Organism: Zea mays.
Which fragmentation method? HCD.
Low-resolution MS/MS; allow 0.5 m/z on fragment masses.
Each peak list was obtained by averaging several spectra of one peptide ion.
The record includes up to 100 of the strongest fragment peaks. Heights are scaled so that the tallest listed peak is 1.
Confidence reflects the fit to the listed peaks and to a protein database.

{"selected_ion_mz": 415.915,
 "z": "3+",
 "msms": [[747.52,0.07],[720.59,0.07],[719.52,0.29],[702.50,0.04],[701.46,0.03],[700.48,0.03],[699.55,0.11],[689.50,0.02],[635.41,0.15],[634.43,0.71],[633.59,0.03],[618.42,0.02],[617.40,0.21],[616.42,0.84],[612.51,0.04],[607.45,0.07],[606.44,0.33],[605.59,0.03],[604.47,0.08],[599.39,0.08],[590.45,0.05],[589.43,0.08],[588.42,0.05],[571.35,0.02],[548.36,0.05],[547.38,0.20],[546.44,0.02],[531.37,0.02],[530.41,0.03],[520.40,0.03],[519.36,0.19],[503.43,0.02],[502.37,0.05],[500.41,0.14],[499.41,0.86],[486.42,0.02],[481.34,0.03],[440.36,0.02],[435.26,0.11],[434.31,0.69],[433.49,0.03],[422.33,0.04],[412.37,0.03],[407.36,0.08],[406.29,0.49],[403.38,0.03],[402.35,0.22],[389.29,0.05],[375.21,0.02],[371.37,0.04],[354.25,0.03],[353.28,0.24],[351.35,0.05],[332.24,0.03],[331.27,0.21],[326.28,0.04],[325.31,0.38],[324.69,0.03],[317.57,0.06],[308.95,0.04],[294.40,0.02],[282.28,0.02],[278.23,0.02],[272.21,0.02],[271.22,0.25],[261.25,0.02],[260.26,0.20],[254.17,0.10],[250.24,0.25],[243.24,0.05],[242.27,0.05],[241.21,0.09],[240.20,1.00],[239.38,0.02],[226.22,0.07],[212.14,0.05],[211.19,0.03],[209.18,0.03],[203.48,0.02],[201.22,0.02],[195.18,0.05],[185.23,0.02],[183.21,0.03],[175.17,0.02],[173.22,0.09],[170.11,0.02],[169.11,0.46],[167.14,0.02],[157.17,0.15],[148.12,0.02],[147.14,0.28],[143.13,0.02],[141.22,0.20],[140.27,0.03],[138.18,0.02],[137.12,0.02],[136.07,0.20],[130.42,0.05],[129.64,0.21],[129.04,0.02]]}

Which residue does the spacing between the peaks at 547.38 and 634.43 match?
With a residue mass of 87.03, serine (S) matches the gap of 87.05.

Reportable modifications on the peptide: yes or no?
Negative.

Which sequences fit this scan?
RNYLSIPAAIK (firm, 99%)

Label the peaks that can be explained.
ion	m/z
imm(Y)	136.07
y1	147.14
y5^2+	250.24
b2-NH3	254.17
y2	260.26
b2	271.22
y3	331.27
y4	402.35
y4 13C	403.38
a3	406.29
b3	434.31
b3 13C	435.26
y5	499.41
y5 13C	500.41
a4	519.36
b4	547.38
b4 13C	548.36
y6	612.51
b5-H2O	616.42
b5-H2O 13C	617.40
b5	634.43
b5 13C	635.41
y7	699.55
y7 13C	700.48
b6	747.52

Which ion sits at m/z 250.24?
Identity of m/z 250.24: y5^2+ - the last 5 residues (PAAIK), charge 2+.

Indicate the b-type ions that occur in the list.
b2, b3, b4, b5 and b6.

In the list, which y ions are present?
y1, y2, y3, y4, y5, y6 and y7.